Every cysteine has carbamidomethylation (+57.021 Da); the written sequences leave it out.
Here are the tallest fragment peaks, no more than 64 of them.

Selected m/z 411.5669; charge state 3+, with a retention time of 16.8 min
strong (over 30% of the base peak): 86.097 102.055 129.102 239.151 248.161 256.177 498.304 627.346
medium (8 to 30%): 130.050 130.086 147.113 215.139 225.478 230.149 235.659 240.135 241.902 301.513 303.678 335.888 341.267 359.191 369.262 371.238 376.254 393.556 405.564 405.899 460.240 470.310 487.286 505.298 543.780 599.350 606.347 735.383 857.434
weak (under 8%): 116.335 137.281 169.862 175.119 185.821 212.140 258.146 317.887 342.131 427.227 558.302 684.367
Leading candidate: VRIEETEKTK [99%]
Modifications: none
Elemental formula: C52H93N15O19
Calculated monoisotopic mass: 1231.6772 Da
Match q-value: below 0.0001
Protein match: DNA-directed RNA polymerase subunit beta' (rpoC, A0ABY6I9X6)
Position in protein: 1048-1057
Protein's organism: Streptomyces peucetius
Peaks accounted for:
y1	147.11
y2	248.16
y3	376.25
y4	505.30
y5	606.35
y5++	303.68
y6	735.38
b2	256.18
b3	369.26
b4	498.30
b5	627.35
b7	857.43
y1-H2O	129.10
y1-NH3	130.09
y2-H2O	230.15
y4-H2O	487.29
y6-H2O++	359.19
y9-H2O++	558.30
b2-NH3	239.15
a3	341.27
a4	470.31
a5	599.35
precursor-H2O+++	405.56
internal-EK-H2O	240.14
internal-EK	258.15
internal-TEKT	460.24
Imm-L/I	86.10
Imm-E	102.06
precursor-H2O+++ 13C	405.90

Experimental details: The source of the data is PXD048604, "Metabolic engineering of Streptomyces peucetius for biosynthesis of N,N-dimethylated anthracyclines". Sample: Streptomyces peucetius subsp. caesius. Protease for the digest: trypsin. MS2 spectra: HCD, acquired on Q Exactive HF.